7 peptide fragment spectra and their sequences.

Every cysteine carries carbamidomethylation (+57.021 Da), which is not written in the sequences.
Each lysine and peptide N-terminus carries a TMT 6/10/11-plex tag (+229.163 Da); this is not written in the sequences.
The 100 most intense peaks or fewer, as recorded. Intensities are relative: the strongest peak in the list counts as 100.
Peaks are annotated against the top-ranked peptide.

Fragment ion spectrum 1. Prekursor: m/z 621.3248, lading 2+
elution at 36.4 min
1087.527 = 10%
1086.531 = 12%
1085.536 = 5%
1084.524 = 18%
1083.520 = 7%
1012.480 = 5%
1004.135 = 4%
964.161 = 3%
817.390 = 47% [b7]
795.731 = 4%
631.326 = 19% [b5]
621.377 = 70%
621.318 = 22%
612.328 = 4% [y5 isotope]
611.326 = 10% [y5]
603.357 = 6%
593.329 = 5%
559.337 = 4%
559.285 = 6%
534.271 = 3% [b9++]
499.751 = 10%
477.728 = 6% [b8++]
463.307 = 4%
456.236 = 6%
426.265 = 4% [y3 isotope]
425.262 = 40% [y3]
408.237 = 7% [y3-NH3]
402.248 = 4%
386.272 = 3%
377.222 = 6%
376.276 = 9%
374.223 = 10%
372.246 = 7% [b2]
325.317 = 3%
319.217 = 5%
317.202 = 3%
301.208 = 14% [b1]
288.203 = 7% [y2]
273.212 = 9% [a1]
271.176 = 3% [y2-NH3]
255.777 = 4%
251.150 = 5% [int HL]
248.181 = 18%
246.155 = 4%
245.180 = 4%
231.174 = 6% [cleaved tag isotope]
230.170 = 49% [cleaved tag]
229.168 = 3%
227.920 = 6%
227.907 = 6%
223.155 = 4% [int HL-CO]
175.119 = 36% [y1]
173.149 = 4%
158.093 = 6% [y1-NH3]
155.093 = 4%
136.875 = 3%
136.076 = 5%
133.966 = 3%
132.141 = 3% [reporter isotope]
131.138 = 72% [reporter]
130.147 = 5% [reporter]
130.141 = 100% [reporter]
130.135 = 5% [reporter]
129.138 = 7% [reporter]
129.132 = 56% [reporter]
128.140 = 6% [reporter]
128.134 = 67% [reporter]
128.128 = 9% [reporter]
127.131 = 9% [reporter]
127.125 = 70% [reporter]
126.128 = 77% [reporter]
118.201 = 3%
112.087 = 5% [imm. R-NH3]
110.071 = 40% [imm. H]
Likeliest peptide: AAGSDADHLR, secure

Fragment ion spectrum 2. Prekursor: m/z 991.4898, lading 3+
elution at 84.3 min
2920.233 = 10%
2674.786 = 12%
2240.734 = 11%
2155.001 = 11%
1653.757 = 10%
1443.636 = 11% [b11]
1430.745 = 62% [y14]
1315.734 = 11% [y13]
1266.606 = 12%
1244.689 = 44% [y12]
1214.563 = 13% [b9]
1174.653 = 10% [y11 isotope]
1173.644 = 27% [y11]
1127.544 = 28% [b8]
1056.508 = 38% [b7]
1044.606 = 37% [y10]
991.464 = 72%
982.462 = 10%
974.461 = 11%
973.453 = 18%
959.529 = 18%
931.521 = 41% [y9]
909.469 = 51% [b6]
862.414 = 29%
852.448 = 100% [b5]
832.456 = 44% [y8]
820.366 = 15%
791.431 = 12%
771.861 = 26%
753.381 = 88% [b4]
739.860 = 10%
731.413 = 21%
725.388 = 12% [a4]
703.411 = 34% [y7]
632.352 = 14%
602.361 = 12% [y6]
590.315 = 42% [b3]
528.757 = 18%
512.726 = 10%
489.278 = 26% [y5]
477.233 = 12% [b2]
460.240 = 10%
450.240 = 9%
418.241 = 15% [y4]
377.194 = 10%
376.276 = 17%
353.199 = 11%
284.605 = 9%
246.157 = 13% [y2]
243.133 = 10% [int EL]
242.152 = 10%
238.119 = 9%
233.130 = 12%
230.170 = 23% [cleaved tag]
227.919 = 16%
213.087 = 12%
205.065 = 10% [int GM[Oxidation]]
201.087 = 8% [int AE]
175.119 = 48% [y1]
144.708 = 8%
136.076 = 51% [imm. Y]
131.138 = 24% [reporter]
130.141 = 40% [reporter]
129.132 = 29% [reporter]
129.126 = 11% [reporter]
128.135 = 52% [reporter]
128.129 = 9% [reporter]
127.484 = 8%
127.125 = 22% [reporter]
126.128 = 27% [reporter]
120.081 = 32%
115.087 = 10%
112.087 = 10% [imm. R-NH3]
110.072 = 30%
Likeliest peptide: SCLYVGM[Oxidation]ASDNVDAAELVETIAATAR, secure

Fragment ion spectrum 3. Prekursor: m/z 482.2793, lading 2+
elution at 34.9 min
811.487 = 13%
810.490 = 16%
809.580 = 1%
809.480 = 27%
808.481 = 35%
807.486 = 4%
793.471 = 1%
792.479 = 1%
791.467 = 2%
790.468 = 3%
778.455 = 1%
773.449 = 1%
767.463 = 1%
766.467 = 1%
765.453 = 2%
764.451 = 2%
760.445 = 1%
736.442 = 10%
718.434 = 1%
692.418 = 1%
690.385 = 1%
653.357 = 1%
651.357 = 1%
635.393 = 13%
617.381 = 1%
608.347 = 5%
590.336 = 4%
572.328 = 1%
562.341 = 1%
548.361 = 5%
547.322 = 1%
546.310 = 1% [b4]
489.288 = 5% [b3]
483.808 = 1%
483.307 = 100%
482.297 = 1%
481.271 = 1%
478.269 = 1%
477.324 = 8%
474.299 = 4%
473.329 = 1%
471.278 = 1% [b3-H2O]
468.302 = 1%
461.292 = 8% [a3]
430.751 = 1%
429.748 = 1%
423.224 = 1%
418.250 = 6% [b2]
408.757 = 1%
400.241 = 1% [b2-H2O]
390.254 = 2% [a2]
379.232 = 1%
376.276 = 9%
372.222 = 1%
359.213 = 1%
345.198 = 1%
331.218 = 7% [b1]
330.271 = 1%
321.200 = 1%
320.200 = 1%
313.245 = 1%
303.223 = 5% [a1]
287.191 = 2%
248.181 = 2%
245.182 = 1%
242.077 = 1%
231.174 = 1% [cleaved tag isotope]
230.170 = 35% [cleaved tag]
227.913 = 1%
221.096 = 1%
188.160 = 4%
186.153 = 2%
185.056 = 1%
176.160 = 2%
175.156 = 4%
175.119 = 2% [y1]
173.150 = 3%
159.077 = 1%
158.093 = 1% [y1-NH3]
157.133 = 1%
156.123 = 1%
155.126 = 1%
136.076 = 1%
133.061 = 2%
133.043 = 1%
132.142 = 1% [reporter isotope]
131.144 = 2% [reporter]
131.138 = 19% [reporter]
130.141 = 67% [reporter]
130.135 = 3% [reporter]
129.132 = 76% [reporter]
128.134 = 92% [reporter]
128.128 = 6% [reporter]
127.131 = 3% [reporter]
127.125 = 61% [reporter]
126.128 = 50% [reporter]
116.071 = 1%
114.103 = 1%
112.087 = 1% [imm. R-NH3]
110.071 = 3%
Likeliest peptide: TSAGSRR, probable

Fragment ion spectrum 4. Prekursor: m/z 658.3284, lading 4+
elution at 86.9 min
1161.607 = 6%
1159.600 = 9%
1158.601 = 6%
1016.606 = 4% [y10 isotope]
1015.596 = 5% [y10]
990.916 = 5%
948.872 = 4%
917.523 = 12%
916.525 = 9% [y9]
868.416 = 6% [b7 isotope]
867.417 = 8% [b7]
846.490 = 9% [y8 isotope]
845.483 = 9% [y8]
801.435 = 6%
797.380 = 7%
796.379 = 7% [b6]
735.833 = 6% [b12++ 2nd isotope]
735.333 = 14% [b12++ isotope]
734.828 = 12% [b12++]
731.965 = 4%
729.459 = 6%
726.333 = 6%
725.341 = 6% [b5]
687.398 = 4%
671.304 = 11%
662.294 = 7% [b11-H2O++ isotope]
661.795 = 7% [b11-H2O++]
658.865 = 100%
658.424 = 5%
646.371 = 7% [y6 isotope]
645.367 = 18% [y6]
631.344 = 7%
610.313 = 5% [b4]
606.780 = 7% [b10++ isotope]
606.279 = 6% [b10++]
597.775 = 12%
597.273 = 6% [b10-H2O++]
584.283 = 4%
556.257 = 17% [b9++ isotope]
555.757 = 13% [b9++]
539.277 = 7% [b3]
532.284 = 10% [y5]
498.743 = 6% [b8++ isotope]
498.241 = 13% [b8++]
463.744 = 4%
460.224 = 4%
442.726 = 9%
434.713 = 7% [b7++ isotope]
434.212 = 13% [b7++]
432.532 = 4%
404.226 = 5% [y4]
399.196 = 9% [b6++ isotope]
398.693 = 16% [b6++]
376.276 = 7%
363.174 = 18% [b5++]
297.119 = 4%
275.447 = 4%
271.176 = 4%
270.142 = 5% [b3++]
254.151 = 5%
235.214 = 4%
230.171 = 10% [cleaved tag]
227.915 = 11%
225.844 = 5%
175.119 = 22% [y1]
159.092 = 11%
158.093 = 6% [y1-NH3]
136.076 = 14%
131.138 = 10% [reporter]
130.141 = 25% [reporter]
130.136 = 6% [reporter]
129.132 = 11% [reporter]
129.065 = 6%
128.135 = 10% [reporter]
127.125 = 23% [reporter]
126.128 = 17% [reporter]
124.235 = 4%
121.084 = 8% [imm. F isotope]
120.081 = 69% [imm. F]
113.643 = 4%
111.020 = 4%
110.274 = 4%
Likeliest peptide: DGHADAAQDTEQFVATVLQAASR, secure

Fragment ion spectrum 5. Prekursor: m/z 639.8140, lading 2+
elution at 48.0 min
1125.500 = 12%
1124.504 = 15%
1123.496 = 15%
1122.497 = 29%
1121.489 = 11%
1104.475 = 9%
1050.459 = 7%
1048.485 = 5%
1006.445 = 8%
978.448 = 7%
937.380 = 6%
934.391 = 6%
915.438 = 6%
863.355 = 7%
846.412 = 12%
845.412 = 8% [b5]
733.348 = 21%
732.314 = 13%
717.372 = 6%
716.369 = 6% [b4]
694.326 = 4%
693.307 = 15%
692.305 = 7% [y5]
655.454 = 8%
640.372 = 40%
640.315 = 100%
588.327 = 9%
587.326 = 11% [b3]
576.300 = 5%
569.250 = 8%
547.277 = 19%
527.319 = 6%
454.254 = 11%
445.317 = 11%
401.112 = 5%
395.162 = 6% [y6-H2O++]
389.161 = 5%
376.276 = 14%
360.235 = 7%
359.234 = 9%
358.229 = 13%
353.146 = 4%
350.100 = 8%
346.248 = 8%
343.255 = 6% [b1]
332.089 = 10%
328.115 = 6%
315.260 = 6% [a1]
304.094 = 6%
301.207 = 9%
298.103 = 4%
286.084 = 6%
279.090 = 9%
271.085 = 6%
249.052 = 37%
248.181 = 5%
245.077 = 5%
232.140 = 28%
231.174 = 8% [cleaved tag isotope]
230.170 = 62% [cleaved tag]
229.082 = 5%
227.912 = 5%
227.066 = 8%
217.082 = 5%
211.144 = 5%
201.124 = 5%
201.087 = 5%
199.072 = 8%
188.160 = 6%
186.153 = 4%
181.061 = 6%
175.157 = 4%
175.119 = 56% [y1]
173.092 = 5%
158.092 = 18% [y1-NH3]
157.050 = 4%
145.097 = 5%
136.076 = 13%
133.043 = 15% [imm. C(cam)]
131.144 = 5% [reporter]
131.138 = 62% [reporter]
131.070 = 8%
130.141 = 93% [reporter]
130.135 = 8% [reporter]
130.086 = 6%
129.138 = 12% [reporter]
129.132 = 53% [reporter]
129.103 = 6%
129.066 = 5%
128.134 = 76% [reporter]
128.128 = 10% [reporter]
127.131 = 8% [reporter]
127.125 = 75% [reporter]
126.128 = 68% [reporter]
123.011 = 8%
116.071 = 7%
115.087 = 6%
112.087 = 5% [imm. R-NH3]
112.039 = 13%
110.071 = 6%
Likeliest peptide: IEDEECVR, secure

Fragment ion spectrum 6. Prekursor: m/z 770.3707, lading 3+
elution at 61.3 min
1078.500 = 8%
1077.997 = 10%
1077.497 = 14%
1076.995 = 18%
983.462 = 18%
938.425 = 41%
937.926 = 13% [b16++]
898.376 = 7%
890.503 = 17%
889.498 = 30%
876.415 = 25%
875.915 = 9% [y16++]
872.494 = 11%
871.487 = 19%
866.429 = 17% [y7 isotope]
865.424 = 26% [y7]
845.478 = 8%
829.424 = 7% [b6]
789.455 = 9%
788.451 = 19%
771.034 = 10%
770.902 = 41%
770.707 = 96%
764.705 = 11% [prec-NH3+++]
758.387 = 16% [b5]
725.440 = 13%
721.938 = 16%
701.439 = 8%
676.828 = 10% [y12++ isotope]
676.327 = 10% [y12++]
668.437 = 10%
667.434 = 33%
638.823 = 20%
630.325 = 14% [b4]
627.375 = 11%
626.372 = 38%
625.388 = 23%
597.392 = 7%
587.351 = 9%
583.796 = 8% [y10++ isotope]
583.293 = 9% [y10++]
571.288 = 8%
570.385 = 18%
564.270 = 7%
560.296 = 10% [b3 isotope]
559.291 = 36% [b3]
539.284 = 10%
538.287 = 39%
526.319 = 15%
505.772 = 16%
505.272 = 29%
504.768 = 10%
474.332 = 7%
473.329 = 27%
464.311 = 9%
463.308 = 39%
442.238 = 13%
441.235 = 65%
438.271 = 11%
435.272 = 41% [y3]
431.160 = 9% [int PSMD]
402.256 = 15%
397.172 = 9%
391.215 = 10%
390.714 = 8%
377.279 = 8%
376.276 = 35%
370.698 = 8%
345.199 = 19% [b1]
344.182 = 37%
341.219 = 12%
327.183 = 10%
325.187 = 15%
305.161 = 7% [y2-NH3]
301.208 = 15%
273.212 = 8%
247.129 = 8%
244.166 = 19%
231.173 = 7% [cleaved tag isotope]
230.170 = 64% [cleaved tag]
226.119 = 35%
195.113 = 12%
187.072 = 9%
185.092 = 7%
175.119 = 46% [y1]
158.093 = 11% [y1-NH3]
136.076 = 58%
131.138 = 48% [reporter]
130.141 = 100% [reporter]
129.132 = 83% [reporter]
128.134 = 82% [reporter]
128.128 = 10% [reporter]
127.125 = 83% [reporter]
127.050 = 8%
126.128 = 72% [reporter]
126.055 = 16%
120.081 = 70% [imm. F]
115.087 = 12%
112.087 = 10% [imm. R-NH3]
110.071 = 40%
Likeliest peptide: DVDAQAEGEGSRPSMDLFR, secure

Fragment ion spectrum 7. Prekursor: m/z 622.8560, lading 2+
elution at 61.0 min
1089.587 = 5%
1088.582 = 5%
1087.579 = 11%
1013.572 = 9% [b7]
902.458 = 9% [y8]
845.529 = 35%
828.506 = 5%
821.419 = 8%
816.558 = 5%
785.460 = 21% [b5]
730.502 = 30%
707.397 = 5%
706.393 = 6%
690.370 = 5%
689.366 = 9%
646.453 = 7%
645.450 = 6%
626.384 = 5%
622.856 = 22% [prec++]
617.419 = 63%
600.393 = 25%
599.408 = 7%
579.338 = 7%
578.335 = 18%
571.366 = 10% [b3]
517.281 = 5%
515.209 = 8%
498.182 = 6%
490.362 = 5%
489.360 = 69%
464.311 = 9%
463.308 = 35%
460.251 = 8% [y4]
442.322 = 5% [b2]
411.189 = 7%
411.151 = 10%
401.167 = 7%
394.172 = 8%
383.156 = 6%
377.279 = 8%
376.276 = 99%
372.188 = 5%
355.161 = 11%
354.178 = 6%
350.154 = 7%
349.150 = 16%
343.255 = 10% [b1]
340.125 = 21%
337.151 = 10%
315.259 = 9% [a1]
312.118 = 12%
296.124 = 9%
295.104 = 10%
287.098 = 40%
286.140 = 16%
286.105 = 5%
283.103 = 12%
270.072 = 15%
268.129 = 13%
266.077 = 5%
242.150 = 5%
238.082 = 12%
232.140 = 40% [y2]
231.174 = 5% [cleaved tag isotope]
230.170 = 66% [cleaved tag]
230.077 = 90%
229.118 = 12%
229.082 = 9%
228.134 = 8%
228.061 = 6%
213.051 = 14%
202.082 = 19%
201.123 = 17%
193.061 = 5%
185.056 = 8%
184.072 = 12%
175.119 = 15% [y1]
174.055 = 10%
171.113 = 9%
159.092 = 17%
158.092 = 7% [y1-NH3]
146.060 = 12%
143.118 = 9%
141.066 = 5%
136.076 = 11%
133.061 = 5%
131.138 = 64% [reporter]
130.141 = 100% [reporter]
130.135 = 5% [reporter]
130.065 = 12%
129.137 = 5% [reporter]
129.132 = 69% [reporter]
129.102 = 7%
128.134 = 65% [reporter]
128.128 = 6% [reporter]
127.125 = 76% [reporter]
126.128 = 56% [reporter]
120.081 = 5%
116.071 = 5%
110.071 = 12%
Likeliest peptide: IVEVDIDGR, probable

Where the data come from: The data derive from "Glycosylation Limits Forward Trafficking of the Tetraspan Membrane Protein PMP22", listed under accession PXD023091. Source species: Homo sapiens. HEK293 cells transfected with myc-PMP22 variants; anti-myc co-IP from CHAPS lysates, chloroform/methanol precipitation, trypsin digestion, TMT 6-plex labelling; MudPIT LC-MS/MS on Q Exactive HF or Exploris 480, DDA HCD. Conditions of this sample: strain: HEK293; material: cell lysate; treatment: anti-myc co-immunoprecipitation (PMP22 bait); extract: anti-myc immunoprecipitate; method: TMT 6-plex, MudPIT LC-MS/MS. Cleavage enzyme: trypsin. Which fragmentation method? HCD.